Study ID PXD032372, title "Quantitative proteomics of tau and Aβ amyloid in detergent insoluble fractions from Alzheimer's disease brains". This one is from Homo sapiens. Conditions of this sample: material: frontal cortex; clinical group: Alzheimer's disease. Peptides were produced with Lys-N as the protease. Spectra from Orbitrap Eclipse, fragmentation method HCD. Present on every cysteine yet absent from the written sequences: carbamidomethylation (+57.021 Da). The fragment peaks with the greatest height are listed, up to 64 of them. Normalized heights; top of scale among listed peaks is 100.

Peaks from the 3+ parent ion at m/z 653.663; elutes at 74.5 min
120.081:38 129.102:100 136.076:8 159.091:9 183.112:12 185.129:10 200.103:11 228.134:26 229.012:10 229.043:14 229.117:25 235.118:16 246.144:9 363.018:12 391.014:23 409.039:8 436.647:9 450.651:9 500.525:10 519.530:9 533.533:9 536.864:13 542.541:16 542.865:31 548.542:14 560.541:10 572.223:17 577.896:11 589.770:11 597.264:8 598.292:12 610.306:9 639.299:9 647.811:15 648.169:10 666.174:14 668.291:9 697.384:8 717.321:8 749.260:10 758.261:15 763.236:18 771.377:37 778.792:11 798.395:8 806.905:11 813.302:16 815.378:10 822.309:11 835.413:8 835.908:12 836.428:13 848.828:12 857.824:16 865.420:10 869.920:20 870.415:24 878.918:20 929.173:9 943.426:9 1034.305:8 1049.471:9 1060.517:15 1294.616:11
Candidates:
1. KECADLWPRIASNAGSIA (90%)
Mods: only the fixed ones | Bonds covered: 5 of 17 | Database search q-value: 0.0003 | Protein match: Large ribosomal subunit protein uL14 (RPL23, P62829) | Order taken from the database: K1-L6, W7-N13, I17-A18
Peak annotations: imm W 159.09, y2-H2O 185.13, b6 717.32, b13^2 771.38, b14-NH3^2 798.40, b14^2 806.91, b15^2 835.41, b15^2 13C 835.91, b16-H2O^2 869.92, b16-NH3^2 870.42, b16^2 878.92